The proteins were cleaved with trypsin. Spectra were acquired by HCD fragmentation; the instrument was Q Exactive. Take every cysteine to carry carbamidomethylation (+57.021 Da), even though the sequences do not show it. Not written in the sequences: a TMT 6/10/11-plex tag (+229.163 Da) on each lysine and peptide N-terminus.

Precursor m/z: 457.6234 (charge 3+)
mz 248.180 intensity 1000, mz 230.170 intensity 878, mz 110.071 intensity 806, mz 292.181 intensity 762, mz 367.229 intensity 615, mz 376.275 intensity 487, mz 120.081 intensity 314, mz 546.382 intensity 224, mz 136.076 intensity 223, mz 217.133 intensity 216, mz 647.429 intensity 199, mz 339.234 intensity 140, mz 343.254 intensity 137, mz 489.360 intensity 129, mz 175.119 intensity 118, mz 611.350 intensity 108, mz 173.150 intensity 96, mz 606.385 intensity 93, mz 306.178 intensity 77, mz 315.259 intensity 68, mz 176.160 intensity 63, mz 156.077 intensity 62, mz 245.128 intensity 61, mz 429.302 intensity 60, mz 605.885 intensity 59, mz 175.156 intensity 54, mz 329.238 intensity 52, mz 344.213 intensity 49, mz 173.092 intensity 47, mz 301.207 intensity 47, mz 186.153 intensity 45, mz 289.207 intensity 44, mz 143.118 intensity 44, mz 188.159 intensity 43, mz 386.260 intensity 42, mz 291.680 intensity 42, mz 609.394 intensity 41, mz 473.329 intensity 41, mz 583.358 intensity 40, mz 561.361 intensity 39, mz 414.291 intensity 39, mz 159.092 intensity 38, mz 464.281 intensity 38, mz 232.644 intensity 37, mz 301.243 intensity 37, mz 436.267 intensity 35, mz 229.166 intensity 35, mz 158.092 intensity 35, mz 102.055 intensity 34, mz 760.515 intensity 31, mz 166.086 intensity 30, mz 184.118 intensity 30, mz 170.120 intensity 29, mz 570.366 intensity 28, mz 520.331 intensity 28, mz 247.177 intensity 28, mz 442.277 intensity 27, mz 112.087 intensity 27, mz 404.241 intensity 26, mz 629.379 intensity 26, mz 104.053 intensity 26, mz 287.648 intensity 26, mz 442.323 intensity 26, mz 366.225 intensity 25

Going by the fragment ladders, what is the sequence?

Neutral precursor mass: 1369.848 Da, from m/z 457.6234 at charge 3+.

We read the y series from the C-terminus, starting from water plus a proton (19.018):
y1 376.275: +357.257 = K(+229.16)
y2 489.360: +113.085 = L/I
y3 546.382: +57.022 = G
y4 647.429: +101.047 = T
y5 760.515: +113.086 = L/I
Going from the last y ion to the whole peptide (MH+): 610.34 = a gap, left open

Here is the b series, read from the N-terminus and starting from a proton (1.007):
b1 367.229: +366.222 = H with the terminal +229.16
b2 464.281: +97.052 = P
b3 611.350: +147.069 = F

The peptide comes out as HPFLTGLK, calculated mass 1369.849 Da. The masses do not tell L from I, so that choice is not read from the ladders.

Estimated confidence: very strong
Explained peaks:
- 376.275: y1 +K
- 489.360: y2 +L
- 546.382: y3 +G
- 647.429: y4 +T
- 760.515: y5 +L
- 367.229: b1 +H
- 184.118: b1++
- 464.281: b2 +P
- 232.644: b2++
- 611.350: b3 +F
- 306.178: b3++
- 404.241: b5-H2O++
- 339.234: a1
- 583.358: a3
- 110.071: H immonium
- 120.081: F immonium
- 230.170: intact tag